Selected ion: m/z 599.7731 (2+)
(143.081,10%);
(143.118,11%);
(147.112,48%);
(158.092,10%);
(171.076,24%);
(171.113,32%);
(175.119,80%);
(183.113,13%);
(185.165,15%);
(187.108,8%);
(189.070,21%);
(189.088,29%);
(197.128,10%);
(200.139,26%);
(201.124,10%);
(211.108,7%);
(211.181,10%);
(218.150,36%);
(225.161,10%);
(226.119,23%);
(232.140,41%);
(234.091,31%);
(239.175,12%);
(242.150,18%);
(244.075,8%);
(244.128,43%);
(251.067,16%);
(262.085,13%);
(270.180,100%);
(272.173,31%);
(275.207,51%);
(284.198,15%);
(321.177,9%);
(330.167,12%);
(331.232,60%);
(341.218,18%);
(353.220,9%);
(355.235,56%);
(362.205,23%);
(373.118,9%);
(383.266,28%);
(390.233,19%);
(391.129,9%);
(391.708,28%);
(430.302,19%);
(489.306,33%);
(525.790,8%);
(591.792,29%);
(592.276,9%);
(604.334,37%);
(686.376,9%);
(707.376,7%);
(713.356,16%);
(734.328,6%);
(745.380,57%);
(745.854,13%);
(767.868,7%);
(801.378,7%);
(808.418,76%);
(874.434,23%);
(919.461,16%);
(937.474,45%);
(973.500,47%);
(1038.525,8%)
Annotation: 147.112 y1+, 275.207 y2+, 390.233 y3+, 489.306 y4+, 604.334 y5+, 808.418 y7+, 937.474 y8+, 1038.525 y9+, 262.085 b2+, 391.129 b3+, 919.461 y8-H2O+, 244.075 b2-H2O+, 373.118 b3-H2O+, 234.091 a2+
Suggested sequence: C[Carbamidomethyl]TEGFN[Deamidated]VDKK, probability 99%
PTMs: carbamidomethylation on C1 and deamidation on N6; Chemical formula: C50H79N13O19S; Calculated monoisotopic mass: 1197.5336 Da; Precursor error: -1.6 ppm; Backbone bonds with an ion: 8 of 9; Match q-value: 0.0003; Order not shown by the fragments: G4-F5

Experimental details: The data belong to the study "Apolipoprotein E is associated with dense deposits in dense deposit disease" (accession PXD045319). Organism: Homo sapiens. The enzyme used for digestion was trypsin.